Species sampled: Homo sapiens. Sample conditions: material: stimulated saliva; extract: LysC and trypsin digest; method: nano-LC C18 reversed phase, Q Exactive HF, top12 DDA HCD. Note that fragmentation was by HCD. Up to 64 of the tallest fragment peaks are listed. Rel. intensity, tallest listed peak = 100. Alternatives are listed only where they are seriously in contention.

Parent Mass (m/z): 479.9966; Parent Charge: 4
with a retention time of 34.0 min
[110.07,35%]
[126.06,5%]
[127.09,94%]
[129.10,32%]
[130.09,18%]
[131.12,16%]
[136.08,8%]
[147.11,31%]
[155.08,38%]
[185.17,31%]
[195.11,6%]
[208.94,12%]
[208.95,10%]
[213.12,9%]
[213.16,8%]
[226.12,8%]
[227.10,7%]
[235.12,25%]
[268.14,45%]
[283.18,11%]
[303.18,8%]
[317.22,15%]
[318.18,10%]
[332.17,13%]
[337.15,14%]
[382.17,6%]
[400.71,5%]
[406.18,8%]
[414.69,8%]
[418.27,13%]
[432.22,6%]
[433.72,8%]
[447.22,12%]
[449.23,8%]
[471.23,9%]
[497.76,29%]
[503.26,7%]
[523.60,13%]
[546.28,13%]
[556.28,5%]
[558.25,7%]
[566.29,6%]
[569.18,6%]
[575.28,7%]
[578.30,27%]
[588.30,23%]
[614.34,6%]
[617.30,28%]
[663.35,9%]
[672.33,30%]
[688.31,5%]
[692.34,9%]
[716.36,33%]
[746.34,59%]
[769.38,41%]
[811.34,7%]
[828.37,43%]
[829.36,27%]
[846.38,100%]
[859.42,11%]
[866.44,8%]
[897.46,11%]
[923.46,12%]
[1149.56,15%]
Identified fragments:
- 147.11: y1
- 318.18: y3
- 447.22: y4
- 575.28: y5
- 672.33: y6
- 769.38: y7
- 866.44: y8
- 433.72: y8++
- 923.46: y9
- 1149.56: y11
- 716.36: y14++
- 523.60: y15+++
- 588.30: y17+++
- 155.08: b2
- 497.76: b10++
- 332.17: b10+++
- 129.10: y1-H2O
- 130.09: y1-NH3
- 558.25: y5-NH3
- 127.09: a2
- 195.11: int PP
- 226.12: int PQ
- 227.10: int PE
- 235.12: int PH
- 283.18: int PGK
- 566.29: int PGKPEG
- 614.34: int PPHPGK
- 110.07: Imm-H
Possible sequences: {"GPPPHPGKPEGPPPQEGNK": "99%"}
Mods: none; Calculated monoisotopic mass: 1915.9541 Da; Precursor error: +1.7 ppm; Matched intensity: 49%; Protein match: Basic salivary proline-rich protein 4 (PRB4, P10163); Location: 217-235; Protein's organism: Homo sapiens; Precursor neutral mass: 1915.957 Da; Residues the ladder does not order: G1-P2, P6-K8, P9-E10, G17-N18